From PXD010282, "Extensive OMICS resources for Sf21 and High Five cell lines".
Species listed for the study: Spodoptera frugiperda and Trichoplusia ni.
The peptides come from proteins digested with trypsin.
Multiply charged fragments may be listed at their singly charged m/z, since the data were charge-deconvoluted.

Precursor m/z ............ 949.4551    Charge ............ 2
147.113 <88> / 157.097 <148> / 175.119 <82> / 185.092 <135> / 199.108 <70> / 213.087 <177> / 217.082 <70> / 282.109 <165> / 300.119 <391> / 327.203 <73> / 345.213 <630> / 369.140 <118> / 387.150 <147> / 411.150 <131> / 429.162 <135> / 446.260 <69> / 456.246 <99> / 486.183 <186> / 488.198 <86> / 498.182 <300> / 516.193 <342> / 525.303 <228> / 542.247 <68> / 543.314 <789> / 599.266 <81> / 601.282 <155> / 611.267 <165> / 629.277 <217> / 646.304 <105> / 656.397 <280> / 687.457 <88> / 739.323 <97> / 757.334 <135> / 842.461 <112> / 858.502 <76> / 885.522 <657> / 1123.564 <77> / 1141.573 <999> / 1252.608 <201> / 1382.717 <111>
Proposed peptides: {"SPDSELQPSDADIPTPTK": "99%"}
PTMs: none; Monoisotopic mass: 1896.8953 Da; Precursor mass error: +0.2 ppm; Cleavages seen: 12 of 17; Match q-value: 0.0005; Measured neutral mass: 1896.896 Da
Peak labels: 1141.573 -> y11, 543.314 -> y5, 345.213 -> y3, 300.119 -> b3, 516.193 -> b5, 498.182 -> b5-18, 656.397 -> y6, 525.303 -> y5-18, 629.277 -> b6, 1252.608 -> y12-17, 486.183 -> internal-PSDAD, 213.087 -> internal-PD, 282.109 -> b3-18, 611.267 -> b6-18, 601.282 -> a6, 157.097 -> a2, 387.150 -> b4, 757.334 -> b7, 185.092 -> b2, 429.162 -> internal-PDSE, 369.140 -> b4-18, 842.461 -> y8, 1382.717 -> y13, 739.323 -> b7-18, 147.113 -> y1, 488.198 -> a5, 599.266 -> internal-PSDADI, 1123.564 -> y11-18, 327.203 -> y3-18, 217.082 -> internal-SE, 199.108 -> internal-PT, 446.260 -> y4, 542.247 -> internal-PDSEL